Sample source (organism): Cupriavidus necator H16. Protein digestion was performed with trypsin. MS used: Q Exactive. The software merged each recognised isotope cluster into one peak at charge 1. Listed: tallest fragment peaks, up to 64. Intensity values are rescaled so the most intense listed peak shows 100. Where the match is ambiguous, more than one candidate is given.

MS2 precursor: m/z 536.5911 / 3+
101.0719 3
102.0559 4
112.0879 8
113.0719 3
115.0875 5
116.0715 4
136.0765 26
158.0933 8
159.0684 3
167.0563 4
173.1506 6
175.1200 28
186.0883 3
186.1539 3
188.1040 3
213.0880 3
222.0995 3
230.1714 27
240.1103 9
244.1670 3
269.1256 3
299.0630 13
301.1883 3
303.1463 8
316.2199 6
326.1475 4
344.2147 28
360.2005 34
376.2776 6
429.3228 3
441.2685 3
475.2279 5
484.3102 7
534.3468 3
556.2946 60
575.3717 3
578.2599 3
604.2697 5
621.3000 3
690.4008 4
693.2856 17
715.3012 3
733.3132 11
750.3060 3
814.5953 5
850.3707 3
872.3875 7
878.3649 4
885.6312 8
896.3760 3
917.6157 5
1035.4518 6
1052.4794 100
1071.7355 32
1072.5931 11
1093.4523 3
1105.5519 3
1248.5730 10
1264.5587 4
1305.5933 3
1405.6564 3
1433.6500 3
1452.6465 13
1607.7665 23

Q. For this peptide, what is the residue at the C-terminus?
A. Arginine (R)

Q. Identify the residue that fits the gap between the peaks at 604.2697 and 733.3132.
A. gap=129.0435; residue=glutamate (E); residue mass=129.0426

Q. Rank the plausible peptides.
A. (+229.16)-NPDYREEDGQR
Conf.: confident
Next best: none close

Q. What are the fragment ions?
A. 101.07: imm Q | 102.06: imm E | 112.09: imm R-NH3 | 136.08: imm Y | 158.09: y1-NH3 | 175.12: y1 | 186.09: internal GQ | 213.09: internal PD | 230.17: cleaved tag | 316.22: a1 | 344.21: b1 | 360.20: y3 | 441.27: b2 | 475.23: y4 | 556.29: b3 | 578.26: internal YREE | 604.27: y5 | 715.30: y6-H2O | 733.31: y6 | 872.39: y7-NH3 | 1035.45: y8-NH3 | 1052.48: y8 | 1248.57: b8 | 1264.56: y10 | 1305.59: b9 | 1405.66: a10 | 1433.65: b10 | 1607.77: parent

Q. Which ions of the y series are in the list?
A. y1, y3, y4, y5, y6, y8 and y10.

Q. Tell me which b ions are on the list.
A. b1, b2, b3, b8, b9 and b10.